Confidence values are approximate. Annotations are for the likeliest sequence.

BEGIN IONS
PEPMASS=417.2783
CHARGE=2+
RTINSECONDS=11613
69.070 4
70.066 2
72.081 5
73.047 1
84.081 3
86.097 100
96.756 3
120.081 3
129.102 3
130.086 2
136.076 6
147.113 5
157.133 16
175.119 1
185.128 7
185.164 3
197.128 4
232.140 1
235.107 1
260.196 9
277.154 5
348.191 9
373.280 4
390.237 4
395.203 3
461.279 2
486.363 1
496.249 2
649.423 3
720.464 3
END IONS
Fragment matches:
- 86.097: immonium L/I
- 157.133: a2
- 348.191: b3
- 260.196: y2
- 185.128: b2
- 136.076: immonium Y
- 147.113: y1
- 277.154: int(YL)
- 390.237: int(YLI)
- 373.280: y3
- 649.423: y5
- 129.102: y1-H2O
- 84.081: immonium K-NH3
- 720.464: y6
- 461.279: b4
- 130.086: y1-NH3
- 486.363: y4
- 235.107: int(AY)
Proposed peptides:
- IAYLILK, probability 50%
- IAYIIIK, probability 50%

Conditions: Source organism: Trichoplax sp. H2. Sample details: material: whole animals. The digest was prepared with trypsin. Fragmentation was carried out by HCD, with Q Exactive as the instrument.